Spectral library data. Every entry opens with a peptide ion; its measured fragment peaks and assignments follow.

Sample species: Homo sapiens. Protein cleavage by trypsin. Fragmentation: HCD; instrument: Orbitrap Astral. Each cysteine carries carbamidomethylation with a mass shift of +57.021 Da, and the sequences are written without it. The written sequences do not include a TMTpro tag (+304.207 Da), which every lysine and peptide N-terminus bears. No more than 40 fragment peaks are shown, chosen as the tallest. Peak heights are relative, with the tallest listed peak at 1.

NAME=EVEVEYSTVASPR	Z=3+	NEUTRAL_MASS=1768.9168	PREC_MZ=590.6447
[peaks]
110.071, 0.21
120.080, 0.11
136.076, 1.00 <imm Y>
255.145, 0.27 <y(2)-NH3>
272.169, 0.23 <y(2)>
334.140, 0.11
406.337, 0.14
430.241, 0.82 <y(4)>
434.260, 0.39 <b(1)>
451.317, 0.12
452.936, 0.12
477.310, 0.11
521.292, 0.12
526.154, 0.12
529.306, 0.25 <y(5)>
533.329, 0.34 <b(2)>
535.790, 0.12
568.172, 0.17
584.639, 0.16 <prec-H2O+++>
604.373, 0.11
630.364, 0.31 <y(6)>
644.877, 0.10
661.357, 0.30
661.841, 0.19
662.367, 0.96 <b(3)>
670.843, 0.11
689.872, 0.12
717.384, 0.49 <y(7)>
733.440, 0.10 <a(4)>
753.377, 0.14
761.432, 0.37 <b(4)>
772.755, 0.18
773.804, 0.10
791.427, 0.13
833.430, 0.13
880.453, 0.29 <y(8)>
890.486, 0.77 <b(5)>
955.460, 0.15
1009.507, 0.14 <y(9)>
1032.496, 0.21
Estimated confidence: 99%

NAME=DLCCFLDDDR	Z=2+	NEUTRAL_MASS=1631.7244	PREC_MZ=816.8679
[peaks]
120.080, 0.21 <imm F>
136.074, 0.15
158.091, 0.10 <y(1)-NH3>
175.118, 0.40 <y(1)>
230.170, 0.12
273.120, 0.09 <y(2)-NH3>
290.145, 1.00 <y(2)>
305.214, 0.09 <intact tag>
405.173, 0.20 <y(3)>
411.229, 0.10
453.698, 0.08
592.340, 0.09
596.298, 0.09
678.317, 0.09
733.389, 0.09
734.427, 0.12
746.878, 0.12
762.378, 0.14
763.328, 0.10 <y(6)-NH3>
778.887, 0.10
780.351, 0.11 <y(6)>
794.375, 0.11
801.175, 0.19
802.355, 0.12
814.401, 0.22
852.409, 0.12
883.505, 0.14
901.980, 0.45
915.000, 0.42
923.354, 0.16 <y(7)-NH3>
1000.569, 0.09
1100.404, 0.11 <y(8)>
1122.494, 0.12
1213.498, 0.39 <y(9)>
1231.312, 0.15
1470.615, 0.13
1471.596, 0.14
1475.595, 0.09
1476.614, 0.10
1477.606, 0.16
Estimated confidence: 99%